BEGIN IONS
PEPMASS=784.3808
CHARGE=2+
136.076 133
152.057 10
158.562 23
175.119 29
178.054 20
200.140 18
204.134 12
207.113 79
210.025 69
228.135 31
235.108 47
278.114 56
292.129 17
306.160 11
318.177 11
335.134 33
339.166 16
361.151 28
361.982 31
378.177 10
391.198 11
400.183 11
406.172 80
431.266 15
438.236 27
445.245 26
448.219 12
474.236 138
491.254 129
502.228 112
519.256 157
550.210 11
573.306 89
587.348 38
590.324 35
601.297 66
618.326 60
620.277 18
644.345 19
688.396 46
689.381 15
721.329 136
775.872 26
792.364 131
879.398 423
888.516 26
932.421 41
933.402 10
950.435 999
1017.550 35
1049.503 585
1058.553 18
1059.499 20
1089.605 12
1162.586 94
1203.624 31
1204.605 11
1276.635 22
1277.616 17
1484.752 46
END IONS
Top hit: AGYNLVASATEGQMR (prob. 99%)
Formula: C65H106N20O23S; Calculated monoisotopic mass: 1566.7460 Da; Cleavages seen: 10 of 14; From protein: D-alanyl-D-alanine carboxypeptidase DacA (dacA, P0AEB4)
Peak annotations: 136.076 (Imm-Y) | 175.119 (y_1) | 200.140 (NL-CO internal) | 228.135 (NL internal) | 278.114 (YN internal) | 292.129 (b_3) | 306.160 (y_2) | 335.134 (GYN internal) | 378.177 (a_4) | 391.198 (YNL internal) | 406.172 (b_4) | 448.219 (GYNL internal) | 502.228 (b_5-NH3) | 519.256 (b_5) | 601.297 (b_6-NH3) | 618.326 (b_6) | 620.277 (y_5) | 721.329 (y_6) | 775.872 (parent-NH3²⁺) | 792.364 (y_7) | 879.398 (y_8) | 932.421 (y_9-H2O) | 933.402 (y_9-NH3) | 950.435 (y_9) | 1049.503 (y_10) | 1162.586 (y_11) | 1276.635 (y_12)

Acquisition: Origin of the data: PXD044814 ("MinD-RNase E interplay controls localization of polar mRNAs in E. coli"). The biological material was derived from Escherichia coli. Sample details: strain: chi1488 (minicell-producing); material: minicells (cell poles); extract: anti-GFP pull-down of MS2-GFP-bound RNA, on-bead tryptic digest. Proteins were cut into peptides with trypsin. The mass spectrometer used for acquisition was Q Exactive Plus. The software merged each recognised isotope cluster into one peak at charge 1.